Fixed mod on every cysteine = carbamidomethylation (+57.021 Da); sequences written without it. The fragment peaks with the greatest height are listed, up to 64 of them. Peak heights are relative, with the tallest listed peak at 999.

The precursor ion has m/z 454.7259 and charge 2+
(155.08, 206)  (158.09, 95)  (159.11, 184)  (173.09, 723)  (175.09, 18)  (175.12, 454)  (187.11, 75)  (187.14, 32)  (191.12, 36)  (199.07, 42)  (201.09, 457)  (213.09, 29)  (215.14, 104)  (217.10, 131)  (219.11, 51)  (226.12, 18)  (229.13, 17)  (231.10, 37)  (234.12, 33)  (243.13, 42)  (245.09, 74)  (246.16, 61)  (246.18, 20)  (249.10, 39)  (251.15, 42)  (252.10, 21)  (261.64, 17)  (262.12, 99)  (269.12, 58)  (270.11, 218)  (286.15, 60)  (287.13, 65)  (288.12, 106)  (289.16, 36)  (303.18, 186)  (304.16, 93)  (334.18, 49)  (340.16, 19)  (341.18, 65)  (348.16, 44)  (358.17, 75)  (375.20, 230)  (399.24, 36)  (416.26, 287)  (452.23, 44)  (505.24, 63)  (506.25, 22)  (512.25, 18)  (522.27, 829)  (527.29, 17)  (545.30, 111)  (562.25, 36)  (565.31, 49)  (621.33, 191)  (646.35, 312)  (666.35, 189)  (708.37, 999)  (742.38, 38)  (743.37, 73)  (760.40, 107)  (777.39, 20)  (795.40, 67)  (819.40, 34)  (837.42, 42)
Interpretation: AESVFAER
Confidence in the match: high, 99%
Molecular formula: C39H61N11O14
Monoisotopic mass: 907.4399 Da
Precursor error: -3.0 ppm
Share of listed intensity explained: 65%
Backbone bonds with an ion: 7 of 7
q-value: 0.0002
Protein: Nicotinate phosphoribosyltransferase 1 (pncB1, Q9HUP4)
Residues: 2-9
Organism: Pseudomonas aeruginosa
Interpreted peaks:
- y(1), 175.12
- y(2), 304.16
- y(3), 375.20
- y(4), 522.27
- y(4)(2+), 261.64
- y(5), 621.33
- y(6), 708.37
- y(7), 837.42
- b(2), 201.09
- b(3), 288.12
- y(1)-NH3, 158.09
- y(2)-H2O, 286.15
- y(2)-NH3, 287.13
- y(3)-NH3, 358.17
- y(4)-NH3, 505.24
- y(7)-H2O, 819.40
- b(3)-H2O, 270.11
- a(2), 173.09
- int(SV-CO), 159.11
- int(SV), 187.11
- int(FA-CO), 191.12
- int(FA), 219.11
- int(SVF), 334.18
- int(FAE), 348.16
Another precursor seems to contribute: FNTELGAR/2 at m/z 454.24, with y(2) 246.16, b(2) 262.12, y(3) 303.18, y(4) 416.26, y(5) 545.30, y(6) 646.35

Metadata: The biological source of the sample is Pseudomonas aeruginosa PAO1. Sample conditions: material: cells; medium: M9 minimal medium; time: 16 h (mid-log phase). Protein cleavage by trypsin. The data come from Q Exactive.